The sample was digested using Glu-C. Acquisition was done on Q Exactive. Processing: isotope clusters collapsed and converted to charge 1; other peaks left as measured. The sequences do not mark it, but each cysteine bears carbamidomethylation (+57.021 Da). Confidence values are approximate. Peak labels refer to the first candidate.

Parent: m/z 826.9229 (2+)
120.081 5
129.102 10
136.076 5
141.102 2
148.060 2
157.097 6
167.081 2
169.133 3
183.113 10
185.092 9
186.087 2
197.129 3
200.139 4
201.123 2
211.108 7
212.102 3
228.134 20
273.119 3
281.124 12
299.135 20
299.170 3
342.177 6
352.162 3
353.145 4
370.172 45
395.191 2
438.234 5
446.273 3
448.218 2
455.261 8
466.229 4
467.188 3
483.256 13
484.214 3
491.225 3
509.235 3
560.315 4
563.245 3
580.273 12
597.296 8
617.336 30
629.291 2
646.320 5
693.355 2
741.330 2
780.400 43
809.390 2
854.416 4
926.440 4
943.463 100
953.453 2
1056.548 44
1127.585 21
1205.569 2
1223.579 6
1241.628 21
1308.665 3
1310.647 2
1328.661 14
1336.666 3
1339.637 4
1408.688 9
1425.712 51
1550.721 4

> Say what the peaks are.
943.463 is y8, 1425.712 is y13, 370.172 is internal-PSNA, 1056.548 is y9, 780.400 is y7, 617.336 is y6, 1127.585 is y10, 1241.628 is y11, 228.134 is b2, 299.135 is internal-NPS, 1328.661 is y12, 483.256 is internal-PSNAI, 580.273 is b6-NH3, 281.124 is internal-NPS-H2O, 183.113 is internal-SL-H2O, 1408.688 is y13-NH3, 185.092 is internal-PS, 597.296 is b6, 211.108 is b2-NH3, 157.097 is internal-PS-CO, 136.076 is Imm-Y, 646.320 is internal-PSNAIY, 200.139 is a2, 926.440 is y8-NH3, 560.315 is y5, 299.170 is internal-NAI, 273.119 is internal-SNA, 446.273 is y4, 212.102 is internal-NP, 509.235 is b5-NH3, 186.087 is internal-NA, 167.081 is internal-PS-H2O, 693.355 is b7-NH3, 395.191 is b4-NH3, 201.123 is internal-SL, 1310.647 is y12-H2O

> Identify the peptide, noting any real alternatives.
LNPSNAIYYGNRSLA
Certainty: firm
Other contenders: none